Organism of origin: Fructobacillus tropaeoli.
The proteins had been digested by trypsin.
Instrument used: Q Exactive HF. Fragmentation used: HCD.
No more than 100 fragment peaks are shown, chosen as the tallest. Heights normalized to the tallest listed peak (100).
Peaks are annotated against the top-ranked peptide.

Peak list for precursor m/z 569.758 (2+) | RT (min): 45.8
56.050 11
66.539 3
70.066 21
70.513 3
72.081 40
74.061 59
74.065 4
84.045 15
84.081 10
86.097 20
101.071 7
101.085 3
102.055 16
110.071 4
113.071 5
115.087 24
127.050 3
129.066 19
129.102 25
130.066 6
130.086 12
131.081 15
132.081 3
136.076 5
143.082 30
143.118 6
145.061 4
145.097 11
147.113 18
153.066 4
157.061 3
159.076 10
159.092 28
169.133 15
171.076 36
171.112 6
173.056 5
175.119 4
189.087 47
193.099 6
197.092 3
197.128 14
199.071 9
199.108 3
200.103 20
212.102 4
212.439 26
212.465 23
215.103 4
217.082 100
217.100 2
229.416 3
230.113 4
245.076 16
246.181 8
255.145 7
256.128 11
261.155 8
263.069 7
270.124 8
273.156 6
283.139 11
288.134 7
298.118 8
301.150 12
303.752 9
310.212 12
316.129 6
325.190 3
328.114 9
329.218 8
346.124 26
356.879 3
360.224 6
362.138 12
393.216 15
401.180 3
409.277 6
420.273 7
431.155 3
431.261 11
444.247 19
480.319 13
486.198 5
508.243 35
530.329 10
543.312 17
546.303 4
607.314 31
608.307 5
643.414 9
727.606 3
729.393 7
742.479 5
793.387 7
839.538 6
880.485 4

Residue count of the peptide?
Residues: 9.

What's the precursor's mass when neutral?
The neutral mass is 1137.501 Da, from (m/z − 1.00728) × 2.

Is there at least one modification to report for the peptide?
Yes, specifically oxidation on M7.

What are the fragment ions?
y1 +K	147.113
y2 +V	246.181
y3 +M(ox)	393.216
y4 +D	508.243
y5 +V	607.314
y6 +W	793.387
b2 +TD	217.082
b3 +E	346.124
y1-H2O	129.102
y1-NH3	130.086
y3-CH4SO	329.218
y4-CH4SO	444.247
y5-CH4SO	543.312
y6-CH4SO	729.393
b2-H2O	199.071
b3-H2O	328.114
a1	74.061
a2	189.087
internal-VDM(ox)	362.138
internal-WVD	401.180
internal-DEW	431.155
imm V	72.081
imm E-H2O	84.045
imm K-NH3	84.081
imm E	102.055
imm W	159.092

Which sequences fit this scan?
TDEWVDM(ox)VK (secure, 99%)
Likely also present: AAGTPVIVAVNK/2 at m/z 570.34, with b2 143.082, b3 200.103, y2 261.155, b4 301.150, y3 360.224, y4 431.261, y5 530.329, y6 643.414, y7 742.479, y8 839.538